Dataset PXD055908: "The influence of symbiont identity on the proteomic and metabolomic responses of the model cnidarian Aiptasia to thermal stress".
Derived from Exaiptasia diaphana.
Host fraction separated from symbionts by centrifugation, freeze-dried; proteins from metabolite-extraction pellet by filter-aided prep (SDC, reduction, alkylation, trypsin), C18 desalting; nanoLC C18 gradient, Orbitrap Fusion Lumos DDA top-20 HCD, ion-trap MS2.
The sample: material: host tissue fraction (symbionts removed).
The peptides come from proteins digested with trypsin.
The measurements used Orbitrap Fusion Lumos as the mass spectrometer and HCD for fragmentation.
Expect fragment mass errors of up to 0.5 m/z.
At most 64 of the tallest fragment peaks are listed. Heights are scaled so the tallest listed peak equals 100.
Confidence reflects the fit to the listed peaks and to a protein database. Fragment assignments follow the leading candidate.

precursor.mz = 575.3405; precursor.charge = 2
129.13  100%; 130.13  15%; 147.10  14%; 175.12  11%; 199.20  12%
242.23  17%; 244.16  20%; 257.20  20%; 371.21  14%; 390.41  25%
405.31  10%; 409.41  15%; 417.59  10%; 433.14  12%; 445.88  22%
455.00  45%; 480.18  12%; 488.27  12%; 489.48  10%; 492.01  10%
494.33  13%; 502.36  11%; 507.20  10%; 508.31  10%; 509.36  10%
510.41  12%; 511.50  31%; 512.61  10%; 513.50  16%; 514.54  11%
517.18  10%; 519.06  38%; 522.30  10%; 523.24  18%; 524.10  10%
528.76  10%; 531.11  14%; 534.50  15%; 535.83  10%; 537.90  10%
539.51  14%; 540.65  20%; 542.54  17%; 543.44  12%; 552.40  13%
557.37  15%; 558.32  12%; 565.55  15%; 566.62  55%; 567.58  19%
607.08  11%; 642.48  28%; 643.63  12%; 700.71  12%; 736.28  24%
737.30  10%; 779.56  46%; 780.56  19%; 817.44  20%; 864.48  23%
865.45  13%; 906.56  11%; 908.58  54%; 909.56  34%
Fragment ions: y_1 +K at 147.10 | y_2 +P at 244.16 | y_4 +LR at 513.50 | y_5 +E at 642.48 | y_6 +H at 779.56 | y_6 2+ at 390.41 | y_7 +E at 908.58 | y_7 2+ at 455.00 | y_8 2+ +K at 519.06 | b_2 +LK at 242.23 | b_3 +E at 371.21 | b_7 at 906.56 | y_1-H2O at 129.13 | precursor-H2O 2+ at 566.62 | y_5 13C at 643.63 | y_6 13C at 780.56 | y_7 13C at 909.56
Sequences that fit:
* LKEHELRPK - very high, 99%
Mods: none; Molecular formula: C51H88N16O14; Calculated mass: 1148.6666 Da; Protein: Hypoxia up-regulated protein 1 (A0A913X5J7); Organism: Exaiptasia diaphana; Observed mass: 1148.666 Da; Stretches of unproven order: L6-R7